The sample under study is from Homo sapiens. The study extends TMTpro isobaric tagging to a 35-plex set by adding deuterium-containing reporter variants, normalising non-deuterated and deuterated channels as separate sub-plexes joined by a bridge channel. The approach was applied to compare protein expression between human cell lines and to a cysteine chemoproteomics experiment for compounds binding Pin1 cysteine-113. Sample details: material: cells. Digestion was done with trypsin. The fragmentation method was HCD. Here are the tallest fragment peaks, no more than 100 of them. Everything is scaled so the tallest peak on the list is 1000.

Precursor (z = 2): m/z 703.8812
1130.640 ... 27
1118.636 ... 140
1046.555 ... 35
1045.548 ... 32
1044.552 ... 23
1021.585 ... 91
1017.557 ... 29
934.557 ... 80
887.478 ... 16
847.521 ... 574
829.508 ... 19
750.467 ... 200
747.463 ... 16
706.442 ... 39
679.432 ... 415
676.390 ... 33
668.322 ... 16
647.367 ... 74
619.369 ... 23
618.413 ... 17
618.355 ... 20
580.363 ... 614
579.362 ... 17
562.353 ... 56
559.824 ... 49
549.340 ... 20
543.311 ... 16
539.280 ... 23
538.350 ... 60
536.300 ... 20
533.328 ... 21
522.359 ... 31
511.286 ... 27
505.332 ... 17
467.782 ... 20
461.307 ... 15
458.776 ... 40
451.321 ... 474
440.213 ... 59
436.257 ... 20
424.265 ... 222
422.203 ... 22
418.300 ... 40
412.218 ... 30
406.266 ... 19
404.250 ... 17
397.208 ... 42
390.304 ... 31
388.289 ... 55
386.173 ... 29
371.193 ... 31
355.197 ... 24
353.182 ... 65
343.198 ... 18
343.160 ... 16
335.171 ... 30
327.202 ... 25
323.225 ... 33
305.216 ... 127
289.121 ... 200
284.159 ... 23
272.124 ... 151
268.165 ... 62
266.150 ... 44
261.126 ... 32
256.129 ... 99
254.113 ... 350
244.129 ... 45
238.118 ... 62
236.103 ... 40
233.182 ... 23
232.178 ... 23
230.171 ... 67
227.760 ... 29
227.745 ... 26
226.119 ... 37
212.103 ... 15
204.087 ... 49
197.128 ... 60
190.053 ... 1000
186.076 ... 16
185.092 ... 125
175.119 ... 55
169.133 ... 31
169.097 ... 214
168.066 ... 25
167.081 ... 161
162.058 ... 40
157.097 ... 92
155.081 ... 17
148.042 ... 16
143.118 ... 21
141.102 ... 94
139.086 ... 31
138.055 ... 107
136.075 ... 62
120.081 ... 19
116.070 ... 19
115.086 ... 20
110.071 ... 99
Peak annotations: b1 (190.053); y2 (580.363); y5 (847.521); y1 (451.321); y3 (679.432); int(PSS-H2O) (254.113); y5^2+ (424.265); int(PA) (169.097); b2 (289.121); y4 (750.467); int(PS-H2O) (167.081); int(PSS) (272.124); y8 (1118.636); cleaved tag (305.216); int(PS) (185.092); int(SPA) (256.129); int(PA-CO) (141.102); int(PS-CO) (157.097); y7 (1021.585); y6 (934.557); int(SPA-H2O) (238.118); int(PAV) (268.165); int(VP) (197.128); int(PSSPA) (440.213); y2-H2O (562.353); y8^2+ (559.824); int(VPS-H2O) (266.150); int(PAVE) (397.208); y6-H2O^2+ (458.776); a1 (162.058); a2 (261.126); int(VPSS) (371.193); int(VP-CO) (169.133); b3 (386.173); int(SPAV) (355.197); int(PSSPAV) (539.280); int(VPS) (284.159); y6^2+ (467.782); y5-H2O (829.508); int(SSPA) (343.160)
Rank 1: [Acetyl]-M[Oxidation]VPSSPAVEK[TMTpro] (very high, 99%)
Calculated monoisotopic mass: 1405.7448 Da
Backbone bonds with an ion: 9 of 9
Protein match: Reduced folate transporter (SLC19A1, P41440)
Neutral mass: 1405.748 Da